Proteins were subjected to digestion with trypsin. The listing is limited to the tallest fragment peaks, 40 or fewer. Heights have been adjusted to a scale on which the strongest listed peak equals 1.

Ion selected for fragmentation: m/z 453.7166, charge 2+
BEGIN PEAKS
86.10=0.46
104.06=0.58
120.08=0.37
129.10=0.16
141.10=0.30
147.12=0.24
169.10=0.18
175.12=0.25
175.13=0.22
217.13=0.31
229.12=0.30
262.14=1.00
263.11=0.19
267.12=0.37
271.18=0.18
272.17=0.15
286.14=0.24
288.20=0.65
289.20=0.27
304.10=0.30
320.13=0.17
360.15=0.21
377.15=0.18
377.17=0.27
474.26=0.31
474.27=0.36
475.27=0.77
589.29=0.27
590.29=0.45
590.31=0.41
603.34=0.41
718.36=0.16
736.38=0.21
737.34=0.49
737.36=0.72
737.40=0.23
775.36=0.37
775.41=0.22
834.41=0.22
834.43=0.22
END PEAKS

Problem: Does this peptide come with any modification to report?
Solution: No modification to report.

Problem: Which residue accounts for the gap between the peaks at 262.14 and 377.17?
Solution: Spacing 115.03 -> aspartate (D), residue mass 115.03.

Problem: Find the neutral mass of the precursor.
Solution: It is 905.419 Da, since (m/z − 1.00728) × 2 gives that value.

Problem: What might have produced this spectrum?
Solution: MGDLLDDK 0.98

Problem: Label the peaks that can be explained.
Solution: {"imm L/I": 86.10, "y2": 262.14, "b3": 304.10, "y3": 377.17, "y5": 603.34, "y6": 718.36}

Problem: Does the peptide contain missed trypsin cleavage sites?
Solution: None present.

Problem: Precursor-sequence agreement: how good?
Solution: The m/z calculates to 453.7155, so the error is +2.4 ppm.